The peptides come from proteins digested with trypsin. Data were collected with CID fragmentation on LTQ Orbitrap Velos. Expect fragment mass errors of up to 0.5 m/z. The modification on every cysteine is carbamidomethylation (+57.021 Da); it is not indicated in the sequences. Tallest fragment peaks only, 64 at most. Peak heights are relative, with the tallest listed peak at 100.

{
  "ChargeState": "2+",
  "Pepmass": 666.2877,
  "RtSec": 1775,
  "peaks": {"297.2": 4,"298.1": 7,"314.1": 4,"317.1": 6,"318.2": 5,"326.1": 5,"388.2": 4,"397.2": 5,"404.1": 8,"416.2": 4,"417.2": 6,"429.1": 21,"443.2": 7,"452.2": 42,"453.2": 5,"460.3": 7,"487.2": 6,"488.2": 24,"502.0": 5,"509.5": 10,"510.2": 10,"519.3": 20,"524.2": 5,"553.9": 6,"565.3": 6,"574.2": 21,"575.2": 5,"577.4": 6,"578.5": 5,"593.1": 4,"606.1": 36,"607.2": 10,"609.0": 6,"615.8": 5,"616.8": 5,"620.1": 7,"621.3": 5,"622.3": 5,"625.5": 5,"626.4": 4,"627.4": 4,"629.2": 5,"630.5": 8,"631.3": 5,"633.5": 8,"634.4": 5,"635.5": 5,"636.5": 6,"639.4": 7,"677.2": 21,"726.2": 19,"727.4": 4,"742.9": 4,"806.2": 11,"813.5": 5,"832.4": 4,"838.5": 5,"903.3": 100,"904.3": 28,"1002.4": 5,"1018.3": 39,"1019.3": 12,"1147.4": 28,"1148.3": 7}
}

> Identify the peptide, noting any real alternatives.
  AIEDPEASDNDR: 99%

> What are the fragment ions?
314.1 → b3
404.1 → y3
429.1 → b4
452.2 → y8 2+
509.5 → y9 2+
519.3 → y4
574.2 → y10 2+
606.1 → y5
607.2 → y5 isotope
677.2 → y6
726.2 → b7
727.4 → b7 isotope
806.2 → y7
903.3 → y8
904.3 → y8 isotope
1018.3 → y9
1019.3 → y9 isotope
1147.4 → y10
1148.3 → y10 isotope

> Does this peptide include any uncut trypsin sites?
It has none.

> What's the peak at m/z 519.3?
The signal at m/z 519.3 corresponds to y4, namely the last 4 residues (DNDR), charge 1+.